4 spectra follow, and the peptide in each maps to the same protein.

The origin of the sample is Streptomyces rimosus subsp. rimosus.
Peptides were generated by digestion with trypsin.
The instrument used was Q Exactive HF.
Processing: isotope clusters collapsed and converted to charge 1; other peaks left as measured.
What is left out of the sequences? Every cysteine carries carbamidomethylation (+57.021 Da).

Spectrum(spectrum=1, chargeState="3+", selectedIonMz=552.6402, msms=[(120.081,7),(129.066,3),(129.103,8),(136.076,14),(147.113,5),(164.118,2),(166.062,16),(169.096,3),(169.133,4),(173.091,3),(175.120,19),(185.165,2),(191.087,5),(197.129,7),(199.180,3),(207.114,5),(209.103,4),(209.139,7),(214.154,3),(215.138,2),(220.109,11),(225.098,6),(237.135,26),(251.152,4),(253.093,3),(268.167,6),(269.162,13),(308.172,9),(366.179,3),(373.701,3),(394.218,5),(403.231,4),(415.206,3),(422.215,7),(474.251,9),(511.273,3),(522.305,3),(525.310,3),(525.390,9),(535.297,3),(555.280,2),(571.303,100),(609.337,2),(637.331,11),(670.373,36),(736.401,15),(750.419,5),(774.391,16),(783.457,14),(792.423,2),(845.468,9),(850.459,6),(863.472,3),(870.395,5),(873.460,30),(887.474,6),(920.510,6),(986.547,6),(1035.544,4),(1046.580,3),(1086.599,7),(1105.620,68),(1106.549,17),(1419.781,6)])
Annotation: 175.120 (y1 +R) | 474.251 (y4 +PMA) | 571.303 (y5 +P) | 670.373 (y6 +V) | 783.457 (y7 +L) | 920.510 (y8 +H) | 1035.544 (y9 +D) | 1419.781 (y13) | 237.135 (b2 +VH) | 308.172 (b3 +A) | 522.305 (b5 +TL) | 736.401 (b7 +VD) | 873.460 (b8 +H) | 986.547 (b9 +L) | 209.139 (a2) | 845.468 (a8) | 169.133 (VP-CO internal) | 173.091 (AT internal) | 197.129 (VP internal) | 209.103 (HA internal) | 215.138 (TL internal) | 225.098 (DH-CO internal) | 251.152 (HL internal) | 253.093 (DH internal) | 366.179 (DHL internal)
Likeliest peptide: VHATLVDHLVPPMAR (very strong, 99%)

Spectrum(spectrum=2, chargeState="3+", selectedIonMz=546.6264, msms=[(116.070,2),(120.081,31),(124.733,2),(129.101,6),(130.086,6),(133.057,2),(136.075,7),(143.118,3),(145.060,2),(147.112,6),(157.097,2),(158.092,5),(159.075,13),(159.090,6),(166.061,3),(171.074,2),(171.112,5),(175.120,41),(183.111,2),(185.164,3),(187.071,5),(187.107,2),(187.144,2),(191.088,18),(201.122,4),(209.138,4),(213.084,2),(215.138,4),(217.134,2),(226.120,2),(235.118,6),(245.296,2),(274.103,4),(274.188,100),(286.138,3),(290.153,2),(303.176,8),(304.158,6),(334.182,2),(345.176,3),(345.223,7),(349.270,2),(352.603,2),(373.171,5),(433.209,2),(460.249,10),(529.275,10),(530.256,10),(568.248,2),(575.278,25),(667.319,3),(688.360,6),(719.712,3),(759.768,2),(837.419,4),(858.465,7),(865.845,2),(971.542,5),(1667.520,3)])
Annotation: 175.120 (y1 +R) | 274.188 (y2 +V) | 345.223 (y3 +A) | 460.249 (y4 +D) | 575.278 (y5 +D) | 688.360 (y6 +L) | 858.465 (y8 +GL) | 971.542 (y9 +I) | 187.071 (b2 +DA) | 568.248 (b5 +FPH) | 667.319 (b6 +V) | 837.419 (b8 +IG) | 158.092 (y1-NH3) | 159.075 (a2) | 143.118 (IG-CO internal) | 171.112 (IG internal) | 235.118 (PH internal) | 286.138 (DAV internal) | 120.081 (Imm-F)
Likeliest peptide: DAFPHVIGLLDDAVR (very strong, 99%)

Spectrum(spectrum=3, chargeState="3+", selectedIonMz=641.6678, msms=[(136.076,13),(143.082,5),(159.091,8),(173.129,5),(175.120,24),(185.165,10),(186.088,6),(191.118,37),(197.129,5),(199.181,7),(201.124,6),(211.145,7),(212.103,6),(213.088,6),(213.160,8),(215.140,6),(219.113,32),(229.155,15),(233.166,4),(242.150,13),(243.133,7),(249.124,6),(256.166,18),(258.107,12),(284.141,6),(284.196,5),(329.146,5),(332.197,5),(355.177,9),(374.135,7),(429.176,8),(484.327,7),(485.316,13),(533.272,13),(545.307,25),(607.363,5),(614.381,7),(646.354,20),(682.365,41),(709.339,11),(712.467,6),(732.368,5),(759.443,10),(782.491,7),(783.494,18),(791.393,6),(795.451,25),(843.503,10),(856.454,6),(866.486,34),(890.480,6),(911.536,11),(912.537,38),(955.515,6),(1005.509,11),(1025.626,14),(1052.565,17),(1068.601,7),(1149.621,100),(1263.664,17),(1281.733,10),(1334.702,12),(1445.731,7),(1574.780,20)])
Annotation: 175.120 (y1 +R) | 545.307 (y5) | 682.365 (y6 +H) | 795.451 (y7 +L) | 866.486 (y8 +A) | 1052.565 (y9 +W) | 1149.621 (y10 +P) | 1263.664 (y11 +N) | 1334.702 (y12 +A) | 219.113 (b2 +AF) | 332.197 (b3 +L) | 1445.731 (y13-H2O) | 1574.780 (y14-NH3) | 191.118 (a2) | 186.088 (AN internal) | 212.103 (NP internal) | 242.150 (LQ internal) | 258.107 (QE internal) | 284.141 (PW internal) | 329.146 (QEA internal) | 355.177 (PWA internal) | 159.091 (Imm-W)
Likeliest peptide: AFLQEANPWALHGIAER (very strong, 99%)

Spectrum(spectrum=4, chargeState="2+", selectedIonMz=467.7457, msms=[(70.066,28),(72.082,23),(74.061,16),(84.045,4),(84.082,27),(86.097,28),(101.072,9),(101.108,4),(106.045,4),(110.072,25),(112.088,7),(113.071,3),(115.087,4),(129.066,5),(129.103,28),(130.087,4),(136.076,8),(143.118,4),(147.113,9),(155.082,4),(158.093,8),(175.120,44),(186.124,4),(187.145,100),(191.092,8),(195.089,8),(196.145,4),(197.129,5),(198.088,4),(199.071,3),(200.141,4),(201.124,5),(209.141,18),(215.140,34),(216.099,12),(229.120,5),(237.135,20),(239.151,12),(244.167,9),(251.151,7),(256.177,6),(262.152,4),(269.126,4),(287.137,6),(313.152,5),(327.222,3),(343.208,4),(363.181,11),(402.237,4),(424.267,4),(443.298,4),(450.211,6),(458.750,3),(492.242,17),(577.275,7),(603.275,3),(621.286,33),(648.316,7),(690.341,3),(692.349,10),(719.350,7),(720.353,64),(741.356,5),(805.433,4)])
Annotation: 175.120 (y1 +R) | 262.152 (y2 +S) | 492.242 (y4 +ET) | 621.286 (y5 +E) | 720.353 (y6 +V) | 215.140 (b2 +TL) | 158.093 (y1-NH3) | 603.275 (y5-H2O) | 197.129 (b2-H2O) | 74.061 (a1) | 187.145 (a2) | 201.124 (VE-CO internal) | 229.120 (VE internal) | 72.082 (Imm-V) | 84.045 (Imm-E-H2O) | 86.097 (Imm-L/I) | 112.088 (Imm-R-NH3)
Likeliest peptide: TLVEETSR (very strong, 98%)

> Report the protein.
Aerobic cobaltochelatase subunit CobN (cobN, A0ABY3Z2L9).

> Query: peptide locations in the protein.
VHATLVDHLVPPMAR (591-605), DAFPHVIGLLDDAVR (937-951), TLVEETSR (1101-1108), AFLQEANPWALHGIAER (1171-1187).

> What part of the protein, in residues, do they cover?
4% of the protein: 55 of 1223 residues.